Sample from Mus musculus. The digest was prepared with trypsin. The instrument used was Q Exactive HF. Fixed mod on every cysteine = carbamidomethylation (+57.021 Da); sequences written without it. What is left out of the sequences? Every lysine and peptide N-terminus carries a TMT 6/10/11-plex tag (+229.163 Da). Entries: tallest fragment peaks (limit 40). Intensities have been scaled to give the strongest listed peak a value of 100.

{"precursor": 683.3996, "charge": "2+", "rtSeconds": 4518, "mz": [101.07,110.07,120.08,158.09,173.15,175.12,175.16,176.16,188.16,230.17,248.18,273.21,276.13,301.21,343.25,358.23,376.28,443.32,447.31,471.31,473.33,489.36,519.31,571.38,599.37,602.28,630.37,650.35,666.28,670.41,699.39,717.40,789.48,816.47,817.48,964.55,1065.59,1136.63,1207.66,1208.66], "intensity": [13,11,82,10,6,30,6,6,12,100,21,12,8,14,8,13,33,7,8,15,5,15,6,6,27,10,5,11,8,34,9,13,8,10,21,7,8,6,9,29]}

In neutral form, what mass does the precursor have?
Neutral mass: 1364.785 Da; formula: (m/z − 1.00728) × 2.

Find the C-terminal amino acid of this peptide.
The residue is arginine (R).

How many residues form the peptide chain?
Residues: 10.

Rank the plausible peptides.
AGLQAFFQVR (near certain, 99%)

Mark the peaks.
175.12 is y1, 1065.59 is y9, 301.21 is b1, 358.23 is b2, 471.31 is b3, 599.37 is b4, 670.41 is b5, 817.48 is b6, 964.55 is b7, 158.09 is y1-NH3, 273.21 is a1, 443.32 is a3, 571.38 is a4, 789.48 is a6, 276.13 is FQ internal, 101.07 is immonium Q, 120.08 is immonium F, 230.17 is tag ion

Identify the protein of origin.
Ceruloplasmin (Cp, Q61147), residues 345 to 354.